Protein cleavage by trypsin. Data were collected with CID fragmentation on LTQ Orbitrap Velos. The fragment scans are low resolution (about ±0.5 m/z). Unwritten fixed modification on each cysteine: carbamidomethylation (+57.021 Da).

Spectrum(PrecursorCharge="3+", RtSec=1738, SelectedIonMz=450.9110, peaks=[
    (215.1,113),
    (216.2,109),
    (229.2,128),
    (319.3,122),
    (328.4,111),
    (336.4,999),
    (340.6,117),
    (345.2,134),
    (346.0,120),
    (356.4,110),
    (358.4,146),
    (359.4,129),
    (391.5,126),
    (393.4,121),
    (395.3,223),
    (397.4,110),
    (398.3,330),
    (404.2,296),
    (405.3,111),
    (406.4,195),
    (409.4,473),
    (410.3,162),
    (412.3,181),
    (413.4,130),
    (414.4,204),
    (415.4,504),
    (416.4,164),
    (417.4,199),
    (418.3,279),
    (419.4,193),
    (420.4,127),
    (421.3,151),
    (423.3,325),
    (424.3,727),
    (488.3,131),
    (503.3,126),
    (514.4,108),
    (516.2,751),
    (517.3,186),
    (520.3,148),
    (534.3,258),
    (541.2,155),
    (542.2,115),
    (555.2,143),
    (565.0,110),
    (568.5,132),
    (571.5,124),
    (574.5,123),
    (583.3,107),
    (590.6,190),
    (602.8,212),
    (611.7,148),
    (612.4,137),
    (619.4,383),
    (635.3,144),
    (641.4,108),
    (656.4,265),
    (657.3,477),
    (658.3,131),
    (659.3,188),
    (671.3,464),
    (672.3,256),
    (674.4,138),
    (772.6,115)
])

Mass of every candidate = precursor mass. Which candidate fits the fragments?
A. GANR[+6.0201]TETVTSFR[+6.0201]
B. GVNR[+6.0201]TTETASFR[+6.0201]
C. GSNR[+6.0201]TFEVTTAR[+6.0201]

A. Ion types: b and y; matched: 10 for A, 7 for B and 2 for C.

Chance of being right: 99%
Fragment annotation:
  215.1 a3
  328.4 y2
  409.4 b8-H2O++
  415.4 y3
  416.4 y3 isotope
  418.3 b8++
  423.3 y7++
  488.3 b5-H2O
  516.2 y4
  517.3 y4 isotope
  635.3 b6